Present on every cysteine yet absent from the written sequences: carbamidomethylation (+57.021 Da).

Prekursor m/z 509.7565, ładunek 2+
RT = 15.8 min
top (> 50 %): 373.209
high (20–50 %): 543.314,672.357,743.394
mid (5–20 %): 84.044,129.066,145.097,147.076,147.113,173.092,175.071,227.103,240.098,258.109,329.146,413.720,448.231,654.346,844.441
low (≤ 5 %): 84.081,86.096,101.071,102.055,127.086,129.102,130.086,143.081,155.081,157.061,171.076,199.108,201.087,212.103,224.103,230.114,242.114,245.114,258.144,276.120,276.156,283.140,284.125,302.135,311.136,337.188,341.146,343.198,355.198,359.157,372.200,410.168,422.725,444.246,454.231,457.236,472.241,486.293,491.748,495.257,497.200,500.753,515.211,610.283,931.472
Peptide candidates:
* SSTAEGIPEK - 99%
Modifications: none
Chemical formula: C42H71N11O18
Theoretical neutral mass: 1017.4979 Da
Mass error: +0.6 ppm
Matched intensity: 85%
Backbone bonds with an ion: 9 of 9
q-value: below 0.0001
Assigned peaks: 147.113 = y1; 276.156 = y2; 373.209 = y3; 486.293 = y4; 543.314 = y5; 672.357 = y6; 743.394 = y7; 372.200 = y7++; 844.441 = y8; 422.725 = y8++; 931.472 = y9; 175.071 = b2; 276.120 = b3; 129.102 = y1-H2O; 130.086 = y1-NH3; 258.144 = y2-H2O; 355.198 = y3-H2O; 654.346 = y6-H2O; 413.720 = y8-H2O++; 457.236 = y9-H2O++; 157.061 = b2-H2O; 258.109 = b3-H2O; 329.146 = b4-H2O; 515.211 = b6-H2O; 147.076 = a2; 500.753 = precursor-H2O++; 145.097 = TA-CO internal; 155.081 = TA-H2O internal; 173.092 = TA internal; 199.108 = PE-CO internal; 201.087 = AE internal; 227.103 = PE internal; 284.125 = TAE-H2O internal; 302.135 = TAE internal; 359.157 = TAEG internal; 84.044 = Imm-E-H2O; 84.081 = Imm-K-NH3; 86.096 = Imm-L/I; 102.055 = Imm-E

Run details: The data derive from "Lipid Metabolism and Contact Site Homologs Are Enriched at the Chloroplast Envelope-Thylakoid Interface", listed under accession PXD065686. This sample is of Lathyrus oleraceus origin. Sample conditions: material: chloroplast membrane fraction; extract: sucrose gradient membrane fraction, in-gel tryptic digest. The protein sample was treated with trypsin for digestion. Instrument = Orbitrap Eclipse.